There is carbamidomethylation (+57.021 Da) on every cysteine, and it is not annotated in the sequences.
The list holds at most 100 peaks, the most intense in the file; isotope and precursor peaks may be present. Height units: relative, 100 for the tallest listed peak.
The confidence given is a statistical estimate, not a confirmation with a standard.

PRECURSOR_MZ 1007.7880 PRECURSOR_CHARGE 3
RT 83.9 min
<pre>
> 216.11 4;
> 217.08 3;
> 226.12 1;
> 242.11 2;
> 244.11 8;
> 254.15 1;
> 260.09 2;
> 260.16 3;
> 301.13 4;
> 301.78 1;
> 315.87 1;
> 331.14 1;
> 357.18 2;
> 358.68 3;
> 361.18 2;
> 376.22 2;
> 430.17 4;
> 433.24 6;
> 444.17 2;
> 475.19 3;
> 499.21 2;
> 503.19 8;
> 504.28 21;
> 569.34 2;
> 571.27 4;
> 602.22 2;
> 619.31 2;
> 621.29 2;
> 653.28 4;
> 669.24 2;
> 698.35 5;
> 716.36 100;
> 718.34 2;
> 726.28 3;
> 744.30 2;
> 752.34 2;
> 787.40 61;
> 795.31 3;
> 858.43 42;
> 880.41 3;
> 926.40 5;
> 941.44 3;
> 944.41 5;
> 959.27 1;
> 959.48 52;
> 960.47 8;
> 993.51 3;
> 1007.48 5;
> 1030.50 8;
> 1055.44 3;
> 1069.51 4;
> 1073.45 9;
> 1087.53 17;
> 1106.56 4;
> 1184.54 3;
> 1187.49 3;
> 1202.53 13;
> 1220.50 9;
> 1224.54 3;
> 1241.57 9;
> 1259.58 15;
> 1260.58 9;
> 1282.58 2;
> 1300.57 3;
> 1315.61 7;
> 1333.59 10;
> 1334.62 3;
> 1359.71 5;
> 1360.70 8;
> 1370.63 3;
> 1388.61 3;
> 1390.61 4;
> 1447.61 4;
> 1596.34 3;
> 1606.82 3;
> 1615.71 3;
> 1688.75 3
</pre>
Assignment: GWGDSPGSSIEFLGGWEGDGATAAPDAGGTAK (firm, 99%)
PTMs: none
Error: -0.1 ppm
Matched intensity: 82%
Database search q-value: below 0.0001
Precursor neutral mass: 3020.342 Da
Order not fixed by the main ion series: G1-W2, D4-S5, P6-S8, S9-I10, G15-W16, G18-D19, G29-K32
Interpreted peaks:
376.22 y4
433.24 y5 +G
504.28 y6 +A
619.31 y7 +D
716.36 y8 +P
358.68 y8++
787.40 y9 +A
858.43 y10 +A
959.48 y11 +T
1030.50 y12 +A
1087.53 y13 +G
1259.58 y15 +GD
1388.61 y16 +E
1688.75 y19 +GGW
244.11 b2 +GW
301.13 b3 +G
503.19 b5 +DS
744.30 b8 +PGS
944.41 b10 +SI
1073.45 b11 +E
1220.50 b12 +F
1333.59 b13 +L
1390.61 b14 +G
698.35 y8-H2O
1069.51 y13-H2O
1184.54 y14-H2O
1241.57 y15-H2O
621.29 y15-H2O++
1370.63 y16-H2O
726.28 b8-H2O
926.40 b10-H2O
1055.44 b11-H2O
1202.53 b12-H2O
1315.61 b13-H2O
1615.71 b16-H2O
216.11 a2
475.19 a5
242.11 internal SPG
260.09 internal GDS
571.27 internal PGSSIE
1260.58 y15 isotope

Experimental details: Sample species: Sordaria macrospora. Digested with trypsin.